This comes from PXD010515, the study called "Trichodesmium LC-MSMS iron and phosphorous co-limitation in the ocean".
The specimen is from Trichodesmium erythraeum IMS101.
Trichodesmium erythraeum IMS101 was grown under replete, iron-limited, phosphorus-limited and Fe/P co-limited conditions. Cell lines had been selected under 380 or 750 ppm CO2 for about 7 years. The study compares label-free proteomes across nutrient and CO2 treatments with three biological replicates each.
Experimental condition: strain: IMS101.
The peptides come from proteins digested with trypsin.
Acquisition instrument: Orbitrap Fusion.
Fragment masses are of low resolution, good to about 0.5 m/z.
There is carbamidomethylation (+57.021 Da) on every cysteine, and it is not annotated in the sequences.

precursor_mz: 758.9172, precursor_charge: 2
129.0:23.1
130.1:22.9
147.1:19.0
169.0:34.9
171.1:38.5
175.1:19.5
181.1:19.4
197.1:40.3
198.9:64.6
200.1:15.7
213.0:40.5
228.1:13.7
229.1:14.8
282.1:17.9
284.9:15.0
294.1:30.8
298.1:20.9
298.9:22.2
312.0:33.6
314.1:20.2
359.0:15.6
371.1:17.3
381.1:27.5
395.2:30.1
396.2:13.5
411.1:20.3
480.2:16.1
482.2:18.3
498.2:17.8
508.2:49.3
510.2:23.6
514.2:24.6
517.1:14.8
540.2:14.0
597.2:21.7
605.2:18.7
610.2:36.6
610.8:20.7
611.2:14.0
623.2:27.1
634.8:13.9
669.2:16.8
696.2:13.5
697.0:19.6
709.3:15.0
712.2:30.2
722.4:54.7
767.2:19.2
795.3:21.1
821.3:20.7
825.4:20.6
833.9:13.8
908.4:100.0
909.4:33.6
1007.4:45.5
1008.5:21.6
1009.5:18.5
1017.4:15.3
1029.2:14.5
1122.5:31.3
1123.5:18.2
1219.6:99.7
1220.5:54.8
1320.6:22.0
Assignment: VPTPDVSVVDLTFK
ID confidence: 99%
Theoretical neutral mass: 1515.8185 Da; Error: +0.9 ppm; Share of listed intensity explained: 57%; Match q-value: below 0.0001; Source protein: Glyceraldehyde-3-phosphate dehydrogenase (Tery_2881, Q110M1)
Identified fragments: y8 at 908.4; y11 at 1219.6; y11 isotope at 1220.5; y6 at 722.4; y4 at 508.2; y9 at 1007.4; b2 at 197.1; y11^2+ at 610.2; a2 at 169.0; y8 isotope at 909.4; y10 at 1122.5; y2 at 294.1; y3 or b4 at 395.2; y5 at 623.2; b5 at 510.2; y1-H2O at 129.0; y12 at 1320.6; y9 isotope at 1008.5; b8 at 795.3; b3 at 298.1; y7 at 821.3; y7^2+ at 411.1; y1 at 147.1; y5-H2O at 605.2; b10 at 1009.5; a5 at 482.2; y10 isotope at 1123.5; y13^2+ at 709.3; b7 at 696.2